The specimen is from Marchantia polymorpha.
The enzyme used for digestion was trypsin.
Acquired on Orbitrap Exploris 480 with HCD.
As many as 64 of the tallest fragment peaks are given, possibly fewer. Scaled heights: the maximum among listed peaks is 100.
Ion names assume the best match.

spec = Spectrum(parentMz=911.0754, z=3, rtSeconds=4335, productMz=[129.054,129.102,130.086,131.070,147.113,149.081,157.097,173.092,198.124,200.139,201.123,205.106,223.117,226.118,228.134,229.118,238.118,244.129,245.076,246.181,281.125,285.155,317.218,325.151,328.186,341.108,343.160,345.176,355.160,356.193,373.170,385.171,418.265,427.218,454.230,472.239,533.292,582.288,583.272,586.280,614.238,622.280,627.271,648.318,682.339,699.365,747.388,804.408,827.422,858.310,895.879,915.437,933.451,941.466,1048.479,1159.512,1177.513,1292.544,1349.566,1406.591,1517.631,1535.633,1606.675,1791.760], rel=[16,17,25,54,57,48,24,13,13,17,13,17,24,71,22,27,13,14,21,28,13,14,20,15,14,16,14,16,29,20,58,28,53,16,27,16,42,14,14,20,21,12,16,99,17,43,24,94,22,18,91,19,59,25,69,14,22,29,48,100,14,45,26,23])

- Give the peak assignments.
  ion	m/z
y1	147.11
y2	246.18
y3	317.22
y4	418.27
y5	533.29
y6	648.32
y7	747.39
y8	804.41
y9	933.45
y10	1048.48
y11	1177.51
y12	1292.54
y13	1349.57
y14	1406.59
y15	1535.63
y16	1606.68
y18++	895.88
b3	244.13
b4	373.17
b5	472.24
b6	586.28
b7	699.37
b9	827.42
b10	941.47
y1-H2O	129.10
y1-NH3	130.09
y4-NH3++	201.12
y9-H2O	915.44
y11-H2O	1159.51
y15-H2O	1517.63
b3-H2O	226.12
b4-H2O	355.16
b5-H2O	454.23
b7-NH3	682.34
a4	345.18
internal GV	157.10
internal TA	173.09
internal NI-CO	200.14
internal NI	228.13
internal VE	229.12
internal DE	245.08
internal NIG	285.16
internal EVN-H2O	325.15
internal VEV	328.19
internal EVN	343.16
internal NIGA	356.19
internal PSAE	385.17

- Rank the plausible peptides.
  GSVEVNIGANPSAEGGDEDEGVDDTAVK, probability 99%

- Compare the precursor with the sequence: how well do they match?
  Against the calculated m/z of 911.0774, the error is -2.2 ppm.

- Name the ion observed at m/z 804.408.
  The annotation at m/z 804.408 is y8, which stands for the last 8 residues (GVDDTAVK), charge 1+.